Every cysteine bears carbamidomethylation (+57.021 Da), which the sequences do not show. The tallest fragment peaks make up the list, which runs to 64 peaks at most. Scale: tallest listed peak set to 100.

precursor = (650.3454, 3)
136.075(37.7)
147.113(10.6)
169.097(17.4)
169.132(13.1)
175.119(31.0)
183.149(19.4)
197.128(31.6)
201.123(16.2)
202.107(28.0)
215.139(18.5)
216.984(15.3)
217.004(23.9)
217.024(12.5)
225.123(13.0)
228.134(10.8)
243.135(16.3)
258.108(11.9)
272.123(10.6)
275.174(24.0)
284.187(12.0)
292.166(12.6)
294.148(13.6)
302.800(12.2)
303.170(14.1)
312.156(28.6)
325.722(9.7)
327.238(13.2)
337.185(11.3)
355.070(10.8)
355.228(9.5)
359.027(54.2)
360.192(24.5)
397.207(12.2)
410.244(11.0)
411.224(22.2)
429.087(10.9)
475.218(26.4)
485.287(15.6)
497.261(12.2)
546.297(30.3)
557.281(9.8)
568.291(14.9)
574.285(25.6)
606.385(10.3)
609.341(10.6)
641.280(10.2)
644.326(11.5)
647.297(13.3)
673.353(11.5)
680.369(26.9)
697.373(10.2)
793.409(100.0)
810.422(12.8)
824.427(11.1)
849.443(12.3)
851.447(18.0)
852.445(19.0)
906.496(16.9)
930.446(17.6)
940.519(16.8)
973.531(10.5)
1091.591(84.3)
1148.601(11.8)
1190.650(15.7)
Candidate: (ac)-LFGDVVQELLPEYKEK (90%)
Theoretical neutral mass: 1948.0193 Da | Precursor mass error: -2.5 ppm | Matched intensity: 27% | Observed mass: 1948.014 Da | Order not fixed by the main ion series: L1-F2, Q7-E8, P11-E15
Fragment assignments:
136.075(37.7) imm(Y)
147.113(10.6) y1
169.097(17.4) ?
169.132(13.1) ?
175.119(31.0) ?
183.149(19.4) ?
197.128(31.6) ?
201.123(16.2) ?
202.107(28.0) ?
215.139(18.5) ?
216.984(15.3) ?
217.004(23.9) ?
217.024(12.5) ?
225.123(13.0) ?
228.134(10.8) ?
243.135(16.3) ?
258.108(11.9) ?
272.123(10.6) int. GDV
275.174(24.0) a2
284.187(12.0) ?
292.166(12.6) ?
294.148(13.6) ?
302.800(12.2) ?
303.170(14.1) b2
312.156(28.6) ?
325.722(9.7) ?
327.238(13.2) ?
337.185(11.3) ?
355.070(10.8) ?
355.228(9.5) ?
359.027(54.2) ?
360.192(24.5) b3
397.207(12.2) y6++
410.244(11.0) ?
411.224(22.2) ?
429.087(10.9) ?
475.218(26.4) b4
485.287(15.6) ?
497.261(12.2) ?
546.297(30.3) ?
557.281(9.8) ?
568.291(14.9) ?
574.285(25.6) b5
606.385(10.3) ?
609.341(10.6) ?
641.280(10.2) ?
644.326(11.5) ?
647.297(13.3) ?
673.353(11.5) b6
680.369(26.9) ?
697.373(10.2) ?
793.409(100.0) y6
810.422(12.8) ?
824.427(11.1) ?
849.443(12.3) ?
851.447(18.0) ?
852.445(19.0) ?
906.496(16.9) y7
930.446(17.6) b8
940.519(16.8) ?
973.531(10.5) ?
1091.591(84.3) ?
1148.601(11.8) ?
1190.650(15.7) ?

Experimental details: Sample species: Mus musculus. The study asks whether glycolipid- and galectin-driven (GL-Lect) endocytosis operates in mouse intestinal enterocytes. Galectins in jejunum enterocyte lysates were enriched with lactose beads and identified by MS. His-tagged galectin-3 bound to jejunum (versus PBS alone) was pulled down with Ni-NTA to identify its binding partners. Proteins were proteolysed with trypsin. Fragmentation method: HCD.